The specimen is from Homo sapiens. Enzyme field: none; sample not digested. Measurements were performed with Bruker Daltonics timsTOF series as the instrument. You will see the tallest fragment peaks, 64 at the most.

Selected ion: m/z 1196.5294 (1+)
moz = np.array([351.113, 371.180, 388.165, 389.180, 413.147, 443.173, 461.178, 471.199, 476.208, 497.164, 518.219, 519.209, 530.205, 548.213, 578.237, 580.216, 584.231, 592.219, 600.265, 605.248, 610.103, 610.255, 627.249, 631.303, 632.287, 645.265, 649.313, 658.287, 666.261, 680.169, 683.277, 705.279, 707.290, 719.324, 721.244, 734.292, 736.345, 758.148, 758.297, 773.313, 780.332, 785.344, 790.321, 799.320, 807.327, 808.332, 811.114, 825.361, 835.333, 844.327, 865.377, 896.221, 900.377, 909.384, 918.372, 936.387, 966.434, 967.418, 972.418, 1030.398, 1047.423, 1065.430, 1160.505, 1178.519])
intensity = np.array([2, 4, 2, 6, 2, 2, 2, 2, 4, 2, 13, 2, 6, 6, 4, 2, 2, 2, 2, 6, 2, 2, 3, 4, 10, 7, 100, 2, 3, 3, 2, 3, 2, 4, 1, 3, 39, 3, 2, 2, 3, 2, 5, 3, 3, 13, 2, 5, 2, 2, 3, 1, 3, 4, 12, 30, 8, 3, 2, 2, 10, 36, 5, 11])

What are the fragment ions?
m/z 389.180: internal PYQ
m/z 461.178: b4
m/z 476.208: internal SPYQ
m/z 518.219: internal PYQE
m/z 530.205: b5-H2O
m/z 548.213: b5
m/z 627.249: b6-H2O
m/z 631.303: y5-H2O
m/z 632.287: y5-NH3
m/z 645.265: b6
m/z 649.313: y5
m/z 719.324: y6-NH3
m/z 736.345: y6
m/z 780.332: a7
m/z 790.321: b7-H2O
m/z 808.332: b7
m/z 865.377: y7
m/z 918.372: b8-H2O
m/z 936.387: b8
m/z 966.434: y8
m/z 1047.423: b9-H2O
m/z 1065.430: b9
m/z 1178.519: p-H2O

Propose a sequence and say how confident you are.
  TETESPYQEL (secure, 99%)